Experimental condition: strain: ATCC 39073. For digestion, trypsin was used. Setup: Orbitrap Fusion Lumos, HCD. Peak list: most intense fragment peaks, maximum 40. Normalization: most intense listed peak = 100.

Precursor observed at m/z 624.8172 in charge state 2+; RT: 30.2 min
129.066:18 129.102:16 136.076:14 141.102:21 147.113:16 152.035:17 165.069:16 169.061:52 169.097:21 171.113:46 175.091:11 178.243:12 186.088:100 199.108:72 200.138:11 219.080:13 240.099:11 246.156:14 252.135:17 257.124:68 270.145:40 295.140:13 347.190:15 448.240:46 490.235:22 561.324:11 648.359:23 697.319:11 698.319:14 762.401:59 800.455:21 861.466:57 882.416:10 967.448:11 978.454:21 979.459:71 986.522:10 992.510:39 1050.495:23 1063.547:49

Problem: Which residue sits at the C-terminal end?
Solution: It is lysine (K).

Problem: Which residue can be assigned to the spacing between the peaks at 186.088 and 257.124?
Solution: A gap of 71.036 fits alanine (A), residue mass 71.037.

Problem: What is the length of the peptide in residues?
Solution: Its length is 12 residues.

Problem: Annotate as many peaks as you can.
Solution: 147.113 y1 | 347.190 y3 | 448.240 y4 | 561.324 y5 | 648.359 y6 | 762.401 y7 | 861.466 y8 | 992.510 y9 | 1063.547 y10 | 186.088 b2 | 257.124 b3 | 129.102 y1-H2O | 169.061 b2-NH3 | 240.099 b3-NH3

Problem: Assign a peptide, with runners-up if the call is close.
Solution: GQAMVNSITAEK
Estimated confidence: near certain, 99%

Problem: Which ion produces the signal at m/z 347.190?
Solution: Peak at m/z 347.190, assigned y3: the last 3 residues (AEK), charge 1+.

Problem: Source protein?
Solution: 5-methyltetrahydrofolate--homocysteine S-methyltransferase (Moth_2115, Q2RGN2), residues 91 to 102 (not unique: other genes encoding it, 1).

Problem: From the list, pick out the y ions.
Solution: y1, y3, y4, y5, y6, y7, y8, y9 and y10.

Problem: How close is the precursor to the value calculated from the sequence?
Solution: With a calculated m/z of 624.8163, the error comes to +1.5 ppm.